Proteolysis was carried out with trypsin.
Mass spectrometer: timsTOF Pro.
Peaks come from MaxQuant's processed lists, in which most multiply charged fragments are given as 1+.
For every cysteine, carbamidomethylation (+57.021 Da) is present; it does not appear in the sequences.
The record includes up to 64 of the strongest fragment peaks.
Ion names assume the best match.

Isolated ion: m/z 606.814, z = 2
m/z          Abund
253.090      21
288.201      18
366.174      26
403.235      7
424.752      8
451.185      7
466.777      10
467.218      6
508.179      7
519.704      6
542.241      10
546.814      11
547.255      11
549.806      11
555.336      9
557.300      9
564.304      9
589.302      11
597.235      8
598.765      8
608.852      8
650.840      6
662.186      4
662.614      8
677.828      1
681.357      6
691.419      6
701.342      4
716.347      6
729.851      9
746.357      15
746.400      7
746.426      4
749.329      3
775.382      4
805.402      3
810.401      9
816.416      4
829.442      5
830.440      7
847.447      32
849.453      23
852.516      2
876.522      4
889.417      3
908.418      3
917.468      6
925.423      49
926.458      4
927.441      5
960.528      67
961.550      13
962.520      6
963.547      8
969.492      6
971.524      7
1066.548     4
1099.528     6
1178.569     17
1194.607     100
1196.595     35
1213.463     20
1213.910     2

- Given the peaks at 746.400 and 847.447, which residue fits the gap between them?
  Here the gap is 101.047, a match for threonine (T) with its residue mass of 101.048.

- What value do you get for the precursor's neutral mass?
  1211.613 Da, which is the difference m/z − 1.00728 multiplied by 2.

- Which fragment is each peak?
  288.201 = y(2), 403.235 = y(3), 746.400 = y(5), 847.447 = y(6), 960.528 = y(7), 253.090 = b(2), 366.174 = b(3), 467.218 = b(4), 681.357 = b(5), 810.401 = b(6), 925.423 = b(7), 829.442 = y(6)-H2O

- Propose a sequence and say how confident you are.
  DHLTK(hib)EDLR, probability 0.90

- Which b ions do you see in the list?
  b2, b3, b4, b5, b6 and b7.

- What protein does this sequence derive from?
  Protein S100-A10 (S100a10, P08207), residues 24 to 32.

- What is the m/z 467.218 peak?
  For m/z 467.218, the assignment is b(4): the first 4 residues (DHLT), charge 1+.

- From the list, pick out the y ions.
  y2, y3, y5, y6 and y7.